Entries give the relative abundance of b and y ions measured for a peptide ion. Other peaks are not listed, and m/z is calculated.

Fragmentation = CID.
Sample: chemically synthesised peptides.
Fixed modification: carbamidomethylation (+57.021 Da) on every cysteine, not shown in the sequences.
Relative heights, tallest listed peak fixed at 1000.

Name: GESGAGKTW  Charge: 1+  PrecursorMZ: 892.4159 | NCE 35
274.103 12 <b3>
306.145 27 <y2>
331.125 15 <b4>
402.162 118 <b5>
434.240 66 <y3>
459.183 127 <b6>
491.261 107 <y4>
562.298 35 <y5>
587.278 434 <b7>
619.320 92 <y6>
688.326 1000 <b8>
706.352 486 <y7>
835.394 4 <y8>

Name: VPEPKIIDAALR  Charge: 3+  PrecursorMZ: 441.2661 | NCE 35
175.119 5 <y1>
180.124 1 <y3^2>
197.128 41 <b2>
215.642 5 <y4^2>
273.156 8 <y5^2>
276.163 2 <b5^2>
288.203 27 <y2>
326.171 61 <b3>
329.698 16 <y6^2>
332.705 7 <b6^2>
359.240 47 <y3>
386.240 16 <y7^2>
389.247 53 <b7^2>
430.277 86 <y4>
446.761 3 <b8^2>
450.287 20 <y8^2>
482.279 13 <b9^2>
498.814 436 <y9^2>
517.798 6 <b10^2>
545.304 153 <y5>
551.319 27 <b5>
563.335 165 <y10^2>
574.340 2 <b11^2>
611.861 1000 <y11^2>
658.388 34 <y6>
664.403 17 <b6>
771.472 18 <y7>
777.487 8 <b7>
892.514 1 <b8>
899.567 1 <y8>
963.551 1 <b9>
996.620 15 <y9>
1034.588 1 <b10>

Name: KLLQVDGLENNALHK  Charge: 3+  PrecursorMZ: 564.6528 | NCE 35
178.139 2 <b3^2>
199.132 22 <y3^2>
234.650 9 <y4^2>
242.168 90 <b4^2>
242.186 90 <b2>
284.172 103 <y2>
291.672 31 <y5^2>
291.702 31 <b5^2>
348.693 175 <y6^2>
355.270 72 <b3>
377.727 13 <b7^2>
397.256 99 <y3>
413.214 86 <y7^2>
434.269 14 <b8^2>
468.293 132 <y4>
469.756 64 <y8^2>
483.329 60 <b4>
498.267 243 <y9^2>
498.790 149 <b9^2>
555.781 265 <y10^2>
555.811 265 <b10^2>
582.336 194 <y5>
582.397 194 <b5>
605.315 135 <y11^2>
612.833 81 <b11^2>
648.351 149 <b12^2>
669.344 159 <y12^2>
696.379 386 <y6>
697.424 426 <b6>
704.893 21 <b13^2>
725.886 753 <y13^2>
754.446 336 <b7>
773.423 440 <b14^2>
782.428 1000 <y14^2>
825.421 328 <y7>
867.530 271 <b8>
938.505 14 <y8>
995.527 71 <y9>
996.572 156 <b9>
1110.554 56 <y10>
1110.615 56 <b10>
1209.622 26 <y11>
1224.658 1 <b11>
1295.695 11 <b12>
1337.681 1 <y12>
1408.779 20 <b13>

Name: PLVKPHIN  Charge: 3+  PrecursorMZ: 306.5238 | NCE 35
133.061 245 <y1>
192.106 6 <y3^2>
211.144 439 <b2>
219.657 108 <b4^2>
240.632 44 <y4^2>
246.145 80 <y2>
268.184 30 <b5^2>
310.213 64 <b3>
336.713 497 <b6^2>
354.214 363 <y6^2>
383.204 18 <y3>
393.255 1000 <b7^2>
410.756 458 <y7^2>
438.307 14 <b4>
480.257 148 <y4>
608.352 16 <y5>
672.419 4 <b6>
707.420 2 <y6>

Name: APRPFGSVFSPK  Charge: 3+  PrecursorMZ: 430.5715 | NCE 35
147.113 7 <y1>
163.103 2 <b3^2>
166.102 1 <y3^2>
169.097 18 <b2>
239.637 70 <y4^2>
244.166 37 <y2>
285.163 32 <b5^2>
289.171 100 <y5^2>
313.674 80 <b6^2>
325.198 17 <b3>
331.198 130 <y3>
332.687 79 <y6^2>
357.190 272 <b7^2>
361.198 35 <y7^2>
406.724 766 <b8^2>
422.251 3 <b4>
478.266 1000 <y4>
480.259 109 <b9^2>
483.258 21 <y9^2>
523.775 19 <b10^2>
561.309 154 <y10^2>
569.319 86 <b5>
572.301 8 <b11^2>
577.334 176 <y5>
609.835 259 <y11^2>
626.341 118 <b6>
664.366 53 <y6>
713.373 169 <b7>
721.388 54 <y7>
812.441 46 <b8>
868.456 5 <y8>

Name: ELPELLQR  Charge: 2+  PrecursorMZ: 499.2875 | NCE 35
175.119 42 <y1>
243.134 71 <b2>
303.178 160 <y2>
340.187 21 <b3>
378.224 1000 <y6^2>
416.262 144 <y3>
434.766 1 <y7^2>
469.229 4 <b4>
529.346 54 <y4>
582.313 13 <b5>
658.388 15 <y5>
695.397 13 <b6>
755.441 276 <y6>
823.456 10 <b7>
868.525 2 <y7>

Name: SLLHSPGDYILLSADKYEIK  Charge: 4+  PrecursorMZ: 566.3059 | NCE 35
195.123 4 <y3^2>
201.123 111 <b2>
226.137 9 <b4^2>
227.471 31 <y5^3>
260.197 114 <y2>
289.492 2 <y7^3>
314.207 16 <b3>
318.179 14 <b6^2>
318.503 14 <y8^3>
340.703 34 <y5^2>
346.690 20 <b7^2>
356.197 8 <y9^3>
389.239 5 <y3>
393.892 39 <y10^3>
398.216 12 <y6^2>
404.203 120 <b8^2>
431.587 138 <y11^3>
433.735 29 <y7^2>
451.266 29 <b4>
477.251 400 <y8^2>
485.735 398 <b9^2>
485.941 398 <y12^3>
524.284 55 <y13^3>
533.793 777 <y9^2>
538.298 189 <b5>
542.277 204 <b10^2>
543.291 221 <y14^3>
552.303 63 <y4>
570.974 7 <b16^3>
575.642 56 <y15^3>
590.335 1000 <y10^2>
598.819 64 <b11^2>
604.652 60 <y16^3>
625.328 14 <b17^3>
635.351 15 <b6>
646.877 469 <y11^2>
650.339 83 <y17^3>
655.361 68 <b12^2>
668.342 20 <b18^3>
680.398 36 <y5>
692.373 90 <b7>
698.877 18 <b13^2>
725.728 126 <y19^3>
728.408 207 <y12^2>
734.396 38 <b14^2>
785.922 119 <y13^2>
791.909 40 <b15^2>
795.425 13 <y6>
807.400 184 <b8>
814.432 85 <y14^2>
855.957 28 <b16^2>
862.959 67 <y15^2>
866.462 15 <y7>
906.475 240 <y16^2>
937.488 66 <b17^2>
953.494 49 <y8>
970.463 259 <b9>
975.004 2 <y17^2>
1031.546 3 <y18^2>
1058.552 1 <b19^2>
1066.578 8 <y9>
1083.547 57 <b10>
1179.662 2 <y10>
1196.631 12 <b11>
1292.746 1 <y11>
1309.715 1 <b12>

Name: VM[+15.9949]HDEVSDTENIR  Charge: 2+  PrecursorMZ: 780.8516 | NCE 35
247.111 11 <b2>
288.203 10 <y2>
364.158 15 <b6^2>
374.185 2 <y6^2>
384.170 31 <b3>
402.246 40 <y3>
465.187 22 <b8^2>
467.235 4 <y8^2>
499.197 61 <b4>
515.711 3 <b9^2>
531.289 34 <y4>
580.232 5 <b10^2>
589.270 23 <y10^2>
628.240 103 <b5>
632.336 222 <y5>
657.800 1000 <y11^2>
693.796 11 <b12^2>
727.308 219 <b6>
731.317 204 <y12^2>
747.363 99 <y6>
814.340 18 <b7>
834.395 392 <y7>
929.367 114 <b8>
933.464 182 <y8>
1030.415 24 <b9>
1062.506 177 <y9>
1159.457 38 <b10>
1177.533 187 <y10>
1273.500 20 <b11>
1314.592 148 <y11>
1386.584 29 <b12>

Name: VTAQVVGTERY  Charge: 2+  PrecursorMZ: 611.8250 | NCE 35
182.081 7 <y1>
201.123 55 <b2>
272.160 8 <b3>
313.151 1 <y5^2>
338.182 78 <y2>
362.685 4 <y6^2>
400.219 170 <b4>
412.219 5 <y7^2>
467.225 170 <y3>
476.248 26 <y8^2>
499.287 381 <b5>
511.767 235 <y9^2>
521.288 671 <b10^2>
562.291 30 <y10^2>
568.273 184 <y4>
598.356 323 <b6>
625.294 1000 <y5>
655.377 72 <b7>
724.362 937 <y6>
756.425 31 <b8>
823.431 315 <y7>
885.468 30 <b9>
951.489 112 <y8>
1022.527 153 <y9>
1041.569 24 <b10>
1123.574 16 <y10>

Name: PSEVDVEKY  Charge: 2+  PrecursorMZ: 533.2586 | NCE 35
182.081 245 <y1>
185.092 150 <b2>
310.176 571 <y2>
314.135 403 <b3>
376.695 4 <y6^2>
413.203 499 <b4>
439.219 230 <y3>
441.216 20 <y7^2>
442.722 76 <b8^2>
484.732 3 <y8^2>
528.230 120 <b5>
538.287 63 <y4>
627.298 345 <b6>
653.314 631 <y5>
752.383 608 <y6>
756.341 1000 <b7>
881.425 869 <y7>
884.436 504 <b8>
968.457 627 <y8>